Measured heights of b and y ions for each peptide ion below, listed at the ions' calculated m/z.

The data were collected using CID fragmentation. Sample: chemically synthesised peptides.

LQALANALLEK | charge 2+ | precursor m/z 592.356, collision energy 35
[242.150, 26.0] = b_2
[276.155, 3.0] = y_2
[313.187, 19.0] = b_3
[389.239, 6.0] = y_3
[426.271, 7.0] = b_4
[497.308, 5.0] = b_5
[502.324, 5.0] = y_4
[535.814, 7.0] = y_10++
[573.361, 4.0] = y_5
[682.388, 1.0] = b_7
[687.404, 16.0] = y_6
[758.441, 35.0] = y_7
[795.472, 3.0] = b_8
[871.525, 26.0] = y_8
[908.556, 3.0] = b_9
[942.562, 100.0] = y_9
[1037.599, 3.0] = b_10

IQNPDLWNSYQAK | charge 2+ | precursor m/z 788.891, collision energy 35
[242.150, 17.0] = b_2
[346.208, 4.0] = y_3
[356.193, 22.0] = b_3
[509.272, 7.0] = y_4
[568.273, 5.0] = b_5
[596.304, 12.0] = y_5
[611.299, 6.0] = y_10++
[668.320, 55.0] = y_11++
[681.357, 13.0] = b_6
[710.347, 33.0] = y_6
[732.349, 12.0] = y_12++
[867.436, 14.0] = b_7
[896.426, 37.0] = y_7
[981.479, 5.0] = b_8
[1009.510, 11.0] = y_8
[1068.511, 3.0] = b_9
[1124.537, 5.0] = y_9
[1221.590, 100.0] = y_10
[1231.574, 3.0] = b_10
[1335.633, 82.0] = y_11
[1359.633, 3.0] = b_11
[1430.670, 4.0] = b_12

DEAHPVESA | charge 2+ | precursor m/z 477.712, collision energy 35
[177.087, 36.0] = y_2
[245.077, 16.0] = b_2
[306.130, 11.0] = y_3
[316.114, 2.0] = b_3
[389.672, 5.0] = b_7++
[420.198, 4.0] = y_8++
[433.188, 84.0] = b_8++
[453.173, 16.0] = b_4
[502.251, 15.0] = y_5
[639.310, 4.0] = y_6
[649.294, 36.0] = b_6
[710.347, 22.0] = y_7
[778.337, 100.0] = b_7
[865.369, 23.0] = b_8

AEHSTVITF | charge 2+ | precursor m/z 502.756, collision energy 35
[166.086, 34.0] = y_1
[267.134, 77.0] = y_2
[338.146, 2.0] = b_3
[369.693, 2.0] = b_7++
[380.218, 13.0] = y_3
[402.716, 3.0] = y_7++
[420.217, 59.0] = b_8++
[425.178, 6.0] = b_4
[467.237, 2.0] = y_8++
[479.286, 12.0] = y_4
[526.226, 2.0] = b_5
[625.294, 22.0] = b_6
[738.378, 100.0] = b_7
[839.426, 59.0] = b_8

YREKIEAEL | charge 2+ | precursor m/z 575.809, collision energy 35
[261.145, 6.0] = y_2
[320.172, 15.0] = b_2
[332.182, 6.0] = y_3
[345.700, 5.0] = b_5++
[410.222, 13.0] = b_6++
[416.227, 3.0] = y_7++
[445.740, 31.0] = b_7++
[449.214, 10.0] = b_3
[461.224, 6.0] = y_4
[494.277, 2.0] = y_8++
[510.261, 100.0] = b_8++
[690.393, 37.0] = b_5
[702.403, 3.0] = y_6
[819.436, 60.0] = b_6
[831.446, 5.0] = y_7
[890.473, 43.0] = b_7
[1019.516, 5.0] = b_8

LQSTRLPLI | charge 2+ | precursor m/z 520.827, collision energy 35
[242.150, 35.4] = b_2
[245.186, 2.1] = y_2
[293.669, 1.0] = b_5++
[329.182, 3.1] = b_3
[342.239, 29.2] = y_3
[398.737, 13.5] = b_7++
[400.255, 3.1] = y_7++
[455.323, 77.1] = y_4
[464.285, 14.6] = y_8++
[586.331, 10.4] = b_5
[611.424, 3.1] = y_5
[699.415, 43.8] = b_6
[712.472, 9.4] = y_6
[796.468, 3.1] = b_7
[799.504, 100.0] = y_7
[909.552, 8.3] = b_8

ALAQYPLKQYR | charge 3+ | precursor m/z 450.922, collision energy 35
[185.128, 9.0] = b_2
[484.272, 2.0] = y_7++
[548.301, 3.0] = y_8++
[583.819, 100.0] = y_9++
[640.362, 4.0] = y_10++

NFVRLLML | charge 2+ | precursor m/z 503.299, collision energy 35
[259.148, 1.4] = b_4++
[262.119, 19.4] = b_2
[263.142, 50.0] = y_2
[323.209, 11.1] = y_5++
[361.187, 12.5] = b_3
[372.232, 13.9] = b_6++
[372.744, 4.2] = y_6++
[376.226, 38.9] = y_3
[437.752, 100.0] = b_7++
[446.278, 13.9] = y_7++
[489.311, 6.9] = y_4
[517.288, 5.6] = b_4
[630.372, 6.9] = b_5
[645.412, 19.4] = y_5
[743.456, 83.3] = b_6
[744.480, 83.3] = y_6
[874.497, 33.3] = b_7

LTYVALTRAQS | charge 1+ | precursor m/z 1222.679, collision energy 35
[461.247, 7.0] = y_4
[477.271, 4.0] = b_4
[548.308, 7.0] = b_5
[562.294, 9.0] = y_5
[661.392, 7.0] = b_6
[675.378, 6.0] = y_6
[746.416, 6.0] = y_7
[762.440, 6.0] = b_7
[845.484, 4.0] = y_8
[918.541, 63.0] = b_8
[989.578, 15.0] = b_9
[1008.547, 13.0] = y_9
[1109.595, 3.0] = y_10
[1117.636, 100.0] = b_10